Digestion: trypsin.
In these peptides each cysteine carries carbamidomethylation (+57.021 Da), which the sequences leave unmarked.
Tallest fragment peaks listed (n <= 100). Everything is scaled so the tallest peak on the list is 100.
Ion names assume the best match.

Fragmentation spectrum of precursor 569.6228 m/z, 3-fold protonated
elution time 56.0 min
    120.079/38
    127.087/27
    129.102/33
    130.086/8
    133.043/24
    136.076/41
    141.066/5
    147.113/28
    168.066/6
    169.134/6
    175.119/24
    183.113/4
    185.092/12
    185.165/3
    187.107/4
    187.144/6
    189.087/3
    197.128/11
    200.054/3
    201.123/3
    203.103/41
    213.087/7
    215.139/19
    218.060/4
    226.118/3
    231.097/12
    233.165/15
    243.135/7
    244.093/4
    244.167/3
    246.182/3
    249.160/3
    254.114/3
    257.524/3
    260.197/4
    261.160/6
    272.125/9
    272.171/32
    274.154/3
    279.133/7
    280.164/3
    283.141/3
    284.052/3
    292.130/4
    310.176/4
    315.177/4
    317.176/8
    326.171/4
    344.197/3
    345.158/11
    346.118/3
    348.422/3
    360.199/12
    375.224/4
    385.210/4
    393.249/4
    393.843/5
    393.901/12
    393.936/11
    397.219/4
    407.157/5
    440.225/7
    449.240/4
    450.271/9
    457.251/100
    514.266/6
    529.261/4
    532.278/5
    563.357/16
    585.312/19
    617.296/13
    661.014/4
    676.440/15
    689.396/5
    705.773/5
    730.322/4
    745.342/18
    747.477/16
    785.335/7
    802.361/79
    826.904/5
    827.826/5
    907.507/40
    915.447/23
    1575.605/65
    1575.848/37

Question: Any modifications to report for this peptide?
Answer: Modifications to report: none.

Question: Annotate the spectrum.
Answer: 175.119 (y1) | 360.199 (y3) | 457.251 (y4) | 585.312 (y5) | 745.342 (y6) | 802.361 (y7) | 915.447 (y8) | 189.087 (b2) | 440.225 (y4-NH3) | 785.335 (y7-NH3) | 272.125 (b3-H2O) | 385.210 (b4-H2O) | 532.278 (b5-H2O) | 283.141 (internal-QPG) | 346.118 (internal-GCQ) | 449.240 (internal-STIF) | 120.079 (immonium F) | 133.043 (immonium C(cam))

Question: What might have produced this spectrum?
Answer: TSTIFIELGCQPGQR
Match probability: 0.99
Alternatives: none
Probable second peptide in the scan: TECALLGFVK, charge 2, m/z 569.30; its peaks: 147.113 (y1) | 231.097 (b2) | 246.182 (y2) | 393.249 (y3) | 450.271 (y4) | 563.357 (y5) | 676.440 (y6) | 747.477 (y7) | 907.507 (y8)